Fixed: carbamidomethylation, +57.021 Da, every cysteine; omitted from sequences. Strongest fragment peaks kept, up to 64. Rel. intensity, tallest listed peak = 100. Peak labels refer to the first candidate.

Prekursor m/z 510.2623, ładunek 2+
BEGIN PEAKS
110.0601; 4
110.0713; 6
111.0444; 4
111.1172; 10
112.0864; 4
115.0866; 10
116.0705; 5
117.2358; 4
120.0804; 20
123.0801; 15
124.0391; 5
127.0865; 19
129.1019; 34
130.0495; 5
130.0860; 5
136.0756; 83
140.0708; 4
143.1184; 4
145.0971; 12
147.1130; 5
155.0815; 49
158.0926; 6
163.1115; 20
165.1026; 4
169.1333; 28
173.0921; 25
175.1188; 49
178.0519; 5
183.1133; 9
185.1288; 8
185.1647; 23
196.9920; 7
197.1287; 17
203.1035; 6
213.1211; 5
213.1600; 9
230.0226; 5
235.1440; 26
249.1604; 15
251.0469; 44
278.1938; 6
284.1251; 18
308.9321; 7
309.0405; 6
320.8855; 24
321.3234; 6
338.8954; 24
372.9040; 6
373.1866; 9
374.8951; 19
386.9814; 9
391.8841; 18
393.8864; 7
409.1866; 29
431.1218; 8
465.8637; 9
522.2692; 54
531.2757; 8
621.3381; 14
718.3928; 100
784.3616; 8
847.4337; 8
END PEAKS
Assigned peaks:
112.0864 → immonium R-NH3
145.0971 → a2
155.0815 → b2-H2O
158.0926 → y1-NH3
173.0921 → b2
175.1188 → y1
284.1251 → b3-H2O
409.1866 → y3
522.2692 → y4
621.3381 → y5
718.3928 → y6
847.4337 → y7
Proposed sequence: ATEPVLAM(+31.99)R
Chance of being right: 85%
Lower-ranked matches: something else (15%)
Chemical formula: C42H74N12O15S
Share of listed intensity explained: 36%
Bonds covered: 6 of 8
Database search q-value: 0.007
Observed mass: 1018.510 Da

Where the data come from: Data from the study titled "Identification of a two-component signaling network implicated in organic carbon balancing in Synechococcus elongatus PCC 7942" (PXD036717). The sample analysed here came from Synechococcus elongatus PCC 7942 = FACHB-805. Digestion of the proteins employed trypsin. What were the spectra measured on? Q Exactive. Multiply charged fragments may be listed at their singly charged m/z, since the data were charge-deconvoluted.